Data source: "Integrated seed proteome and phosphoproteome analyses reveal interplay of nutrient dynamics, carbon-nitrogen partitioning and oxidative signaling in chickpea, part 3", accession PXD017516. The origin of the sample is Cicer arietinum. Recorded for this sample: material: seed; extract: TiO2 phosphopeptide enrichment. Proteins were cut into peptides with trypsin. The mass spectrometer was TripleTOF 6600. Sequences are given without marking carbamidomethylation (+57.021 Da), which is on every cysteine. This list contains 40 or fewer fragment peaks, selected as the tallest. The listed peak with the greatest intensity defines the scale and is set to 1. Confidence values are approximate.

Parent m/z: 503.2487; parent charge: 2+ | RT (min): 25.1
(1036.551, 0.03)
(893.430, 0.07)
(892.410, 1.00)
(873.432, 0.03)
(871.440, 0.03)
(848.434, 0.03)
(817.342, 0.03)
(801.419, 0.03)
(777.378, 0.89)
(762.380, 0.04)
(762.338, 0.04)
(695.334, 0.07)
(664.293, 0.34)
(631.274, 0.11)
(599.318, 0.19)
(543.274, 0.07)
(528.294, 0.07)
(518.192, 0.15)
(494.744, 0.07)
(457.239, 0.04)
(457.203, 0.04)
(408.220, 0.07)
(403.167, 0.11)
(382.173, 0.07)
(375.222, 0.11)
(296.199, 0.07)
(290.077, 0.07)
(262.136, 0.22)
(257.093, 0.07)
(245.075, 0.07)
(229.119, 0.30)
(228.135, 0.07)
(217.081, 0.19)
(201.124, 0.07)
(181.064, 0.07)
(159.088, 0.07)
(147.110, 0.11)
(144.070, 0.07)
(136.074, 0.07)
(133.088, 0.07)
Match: IDICEIDK (confidence 0.99)
Mods: only the fixed ones | Molecular formula: C42H72N10O16S | Calculated mass: 1004.4848 Da | Mass error: -2.0 ppm | Bonds covered: 6 of 7 | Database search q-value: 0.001 | Residues the ladder does not order: C4-E5
Peak identities: [(147.110, "y_1"), (201.124, "a_2"), (229.119, "b_2"), (262.136, "y_2"), (375.222, "y_3"), (494.744, "p-17^2"), (518.192, "int DICE"), (631.274, "b_5"), (664.293, "y_5"), (777.378, "y_6"), (892.410, "y_7")]